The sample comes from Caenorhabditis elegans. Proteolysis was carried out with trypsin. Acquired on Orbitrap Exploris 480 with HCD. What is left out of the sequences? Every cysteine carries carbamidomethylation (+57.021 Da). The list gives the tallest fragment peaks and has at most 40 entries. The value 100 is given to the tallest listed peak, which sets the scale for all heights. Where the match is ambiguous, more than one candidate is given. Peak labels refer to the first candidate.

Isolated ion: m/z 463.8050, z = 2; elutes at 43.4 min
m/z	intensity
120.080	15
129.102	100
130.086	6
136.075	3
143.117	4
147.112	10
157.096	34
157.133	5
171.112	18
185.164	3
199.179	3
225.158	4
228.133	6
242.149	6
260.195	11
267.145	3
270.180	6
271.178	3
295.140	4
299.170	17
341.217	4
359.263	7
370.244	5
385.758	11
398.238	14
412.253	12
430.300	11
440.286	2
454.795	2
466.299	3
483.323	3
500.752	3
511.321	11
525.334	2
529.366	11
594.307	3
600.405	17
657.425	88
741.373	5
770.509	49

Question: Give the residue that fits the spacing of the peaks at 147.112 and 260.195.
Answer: Spacing 113.083 -> leucine or isoleucine (L/I), residue mass 113.084.

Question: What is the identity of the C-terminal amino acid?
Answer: K, lysine.

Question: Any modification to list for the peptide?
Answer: No modifications to list.

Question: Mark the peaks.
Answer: y1 (147.112), y2 (260.195), y3 (359.263), y4 (430.300), y5 (529.366), y6 (600.405), y7 (657.425), y8 (770.509), y8^2 (385.758), b2 (157.096), b3 (270.180), b5 (398.238), y1-17 (130.086), a2 (129.102), a5 (370.244), parent-18^2 (454.795), internal LG-28 (143.117), internal LG (171.112), internal GAV (228.133), internal LGA (242.149), internal GAVA (299.170), internal VLGA (341.217)

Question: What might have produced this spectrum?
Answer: GVLGAVAVLK
Probability correct: 99%

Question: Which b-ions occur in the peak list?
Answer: b2, b3 and b5.

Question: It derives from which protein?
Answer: ATP-dependent DNA helicase II subunit 2 (cku-80, Q21829), residues 116 to 125.

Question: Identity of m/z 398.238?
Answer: m/z 398.238 corresponds to b5, i.e. the first 5 residues (GVLGA), charge 1+.